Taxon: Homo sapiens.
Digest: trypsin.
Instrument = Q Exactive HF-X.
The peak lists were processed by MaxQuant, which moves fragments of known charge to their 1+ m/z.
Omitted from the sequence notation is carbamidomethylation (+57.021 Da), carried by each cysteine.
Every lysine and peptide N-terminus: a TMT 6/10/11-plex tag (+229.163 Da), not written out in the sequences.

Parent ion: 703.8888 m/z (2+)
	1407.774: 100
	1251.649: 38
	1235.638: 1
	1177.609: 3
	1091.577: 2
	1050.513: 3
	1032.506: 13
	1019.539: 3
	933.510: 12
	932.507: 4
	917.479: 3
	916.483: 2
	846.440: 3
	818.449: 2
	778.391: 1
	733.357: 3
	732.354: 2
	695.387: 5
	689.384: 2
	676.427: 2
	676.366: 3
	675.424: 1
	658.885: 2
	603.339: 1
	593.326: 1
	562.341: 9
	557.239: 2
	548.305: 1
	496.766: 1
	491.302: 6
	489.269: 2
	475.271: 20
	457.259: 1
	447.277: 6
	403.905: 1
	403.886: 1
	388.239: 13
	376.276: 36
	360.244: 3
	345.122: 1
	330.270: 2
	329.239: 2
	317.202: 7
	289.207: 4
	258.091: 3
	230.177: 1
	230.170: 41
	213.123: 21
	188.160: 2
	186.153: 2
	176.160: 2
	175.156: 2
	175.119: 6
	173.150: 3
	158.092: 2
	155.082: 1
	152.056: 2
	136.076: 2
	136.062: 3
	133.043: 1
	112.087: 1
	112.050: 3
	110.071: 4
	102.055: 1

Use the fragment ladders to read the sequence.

Given a precursor m/z of 703.8888 and a charge of 2+, the neutral mass equals 1405.763 Da.

In the y series, reading runs from the C-terminus and begins at water plus a proton (19.018):
y1 376.276: +357.258 = K(+229.16)
y2 491.302: +115.026 = D
y3 562.341: +71.039 = A
y4 675.424: +113.083 = L/I
y6 932.507: +257.083 = a gap that fits C(+57.02) + P, or E + Q (order open)
y7 1019.539: +87.032 = S
Step from the final y ion to the whole peptide (MH+): 387.23 = a gap that fits A + S, or G + T, after taking off the terminal +229.16 (order open)

Take a proton (1.007) as the start and read the b series from the N-terminus:
b1 317.202: +316.195 = S with the terminal +229.16
b2 388.239: +71.037 = A
b3 475.271: +87.032 = S
b5 732.354: +257.083 = a gap that fits C(+57.02) + P, or E + Q (order open)
b7 916.483: +184.129 = a gap that fits A + L/I (order open)
Subtracting water and the last b ion from MH+: 472.28 = a gap that fits D + K(+229.16) (order open)

Result: SAS(257.083 Da)LADK, incomplete where a mass is shown. Each L may be isoleucine.

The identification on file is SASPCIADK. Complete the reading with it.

PC[+57.0215] accounts for the 257.083 gap (calc. 257.083).
Total: 1405.764 Da calculated, 1405.763 Da from the precursor.

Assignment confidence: confident
Assigned peaks: 133.043 -> imm C(cam), 230.170 -> cleaved tag, 289.207 -> a1, 317.202 -> b1, 345.122 -> internal SPC, 360.244 -> a2, 376.276 -> y1, 388.239 -> b2, 447.277 -> a3, 457.259 -> b3-H2O, 475.271 -> b3, 491.302 -> y2, 557.239 -> internal PCIAD, 562.341 -> y3, 675.424 -> y4, 732.354 -> b5, 916.483 -> b7, 932.507 -> y6, 1019.539 -> y7